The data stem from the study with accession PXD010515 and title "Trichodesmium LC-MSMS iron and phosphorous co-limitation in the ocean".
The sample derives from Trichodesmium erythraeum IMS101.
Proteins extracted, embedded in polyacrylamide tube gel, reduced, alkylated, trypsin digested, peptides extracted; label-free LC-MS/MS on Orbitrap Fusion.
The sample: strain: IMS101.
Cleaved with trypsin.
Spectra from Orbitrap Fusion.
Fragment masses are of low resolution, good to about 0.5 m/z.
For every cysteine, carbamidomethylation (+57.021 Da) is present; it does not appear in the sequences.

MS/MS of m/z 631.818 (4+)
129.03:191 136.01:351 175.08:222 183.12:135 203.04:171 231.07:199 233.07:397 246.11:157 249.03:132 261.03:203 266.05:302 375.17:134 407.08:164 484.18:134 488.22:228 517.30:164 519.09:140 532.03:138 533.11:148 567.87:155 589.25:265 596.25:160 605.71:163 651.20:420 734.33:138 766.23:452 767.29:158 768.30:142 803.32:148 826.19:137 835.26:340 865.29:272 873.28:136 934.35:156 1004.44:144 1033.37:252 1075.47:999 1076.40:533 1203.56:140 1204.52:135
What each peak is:
m/z 175.08: y1
m/z 246.11: y2
m/z 488.22: y4
m/z 651.20: y5
m/z 766.23: y6
m/z 865.29: y7
m/z 1203.56: y10
m/z 873.28: y14^2
m/z 261.03: b2
m/z 519.09: b5
m/z 484.18: b12^3
m/z 233.07: a2
m/z 375.17: y3 or b3
m/z 136.01: Imm-Y
m/z 767.29: y6+i
Candidates:
- M(+15.99)LNGSPYEYLHKPIVDYLEAR, 99%
Modifications: oxidation on M1 | Molecular formula: C115H174N28O34S | Monoisotopic mass: 2523.2468 Da | Intensity explained: 39% | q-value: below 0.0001 | Protein match: 9,9'-di-cis-zeta-carotene desaturase (Tery_3954, Q10XP3) | Position in protein: 213-233 | Precursor neutral mass: 2523.243 Da